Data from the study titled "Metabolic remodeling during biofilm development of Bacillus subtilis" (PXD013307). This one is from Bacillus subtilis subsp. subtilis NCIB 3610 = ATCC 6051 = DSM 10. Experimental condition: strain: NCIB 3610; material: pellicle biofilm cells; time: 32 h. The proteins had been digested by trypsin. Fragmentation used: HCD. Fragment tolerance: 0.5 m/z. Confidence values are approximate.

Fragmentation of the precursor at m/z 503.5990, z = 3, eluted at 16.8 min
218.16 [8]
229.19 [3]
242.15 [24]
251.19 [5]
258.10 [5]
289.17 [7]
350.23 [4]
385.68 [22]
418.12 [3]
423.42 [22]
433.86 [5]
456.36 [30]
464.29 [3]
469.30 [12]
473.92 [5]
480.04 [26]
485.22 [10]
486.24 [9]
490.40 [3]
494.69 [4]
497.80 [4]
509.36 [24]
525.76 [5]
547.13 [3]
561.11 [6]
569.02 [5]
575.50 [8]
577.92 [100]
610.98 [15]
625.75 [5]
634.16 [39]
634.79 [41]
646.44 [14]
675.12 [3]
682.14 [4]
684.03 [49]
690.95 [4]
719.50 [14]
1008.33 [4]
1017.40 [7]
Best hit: AAVIHANREEEAAK
Probability correct: 99%
Modifications: none
Intensity explained: 74%
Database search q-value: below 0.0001
Taxon: Bacillus subtilis
Explained peaks:
y2	218.16
b3	242.15
y3	289.17
y10 3+	385.68
y4	418.12
y11 3+	423.42
y12 3+	456.36
a5	464.29
y13 3+	480.04
parent-H2O 3+	497.80
y9 2+	509.36
y5	547.13
y10 2+	577.92
b11 2+	610.98
y11 2+	634.79
b12 2+	646.44
b13 2+	682.14
y12 2+	684.03
y13 2+	719.50
y9	1017.40